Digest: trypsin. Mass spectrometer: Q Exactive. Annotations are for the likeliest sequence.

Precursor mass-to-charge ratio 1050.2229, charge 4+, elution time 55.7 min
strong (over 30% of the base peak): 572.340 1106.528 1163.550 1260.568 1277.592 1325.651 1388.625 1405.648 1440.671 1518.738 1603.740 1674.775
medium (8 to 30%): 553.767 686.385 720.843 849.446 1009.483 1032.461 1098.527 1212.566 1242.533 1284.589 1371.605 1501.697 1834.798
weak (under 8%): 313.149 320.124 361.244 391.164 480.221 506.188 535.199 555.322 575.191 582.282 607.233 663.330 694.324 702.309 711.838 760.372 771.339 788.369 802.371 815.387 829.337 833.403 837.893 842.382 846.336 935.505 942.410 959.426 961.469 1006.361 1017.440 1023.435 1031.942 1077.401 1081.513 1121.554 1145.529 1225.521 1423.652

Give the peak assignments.
361.244	y3 +TIK
572.340	y5 +PN
686.385	y6 +N
849.446	y7 +Y
1009.483	y8 +C[+57.0215]
1106.528	y9 +P
553.767	y9^2+
1163.550	y10 +G
582.282	y10^2+
1277.592	y11 +N
1405.648	y12 +Q
1518.738	y13 +L
320.124	b3 +DGF
391.164	b4 +A
506.188	b5 +D
607.233	b6 +T
833.403	b8 +LL
961.469	b9 +Q
1098.527	b10 +H
1212.566	b11 +N
1325.651	b12 +I
663.330	b12^2+
1440.671	b13 +D
720.843	b13^2+
1603.740	b14 +Y
802.371	b14^2+
1674.775	b15 +A
837.893	b15^2+
1834.798	b16 +C[+57.0215]
1031.942	b19^2+ +GNG
555.322	y5-NH3
1145.529	y10-H2O
1260.568	y11-NH3
1388.625	y12-NH3
694.324	y12-H2O^2+
1501.697	y13-NH3
702.309	b7-H2O
815.387	b8-H2O
1423.652	b13-NH3
711.838	b13-H2O^2+
1023.435	b19-NH3^2+
313.149	int(PNT)
480.221	int(HNID)
535.199	int(PC[+57.0215]YN)

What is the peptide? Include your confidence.
  DGFADTLLQHNIDYAC[+57.0215]GNGADC[+57.0215]TGILQNGPC[+57.0215]YNPNTIK [0.99]

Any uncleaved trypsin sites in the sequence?
No.

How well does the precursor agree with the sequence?
By calculation the m/z is 1050.2229, which means an error of 0.0 ppm.

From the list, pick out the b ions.
b3, b4, b5, b6, b8, b9, b10, b11, b12, b13, b14, b15, b16 and b19.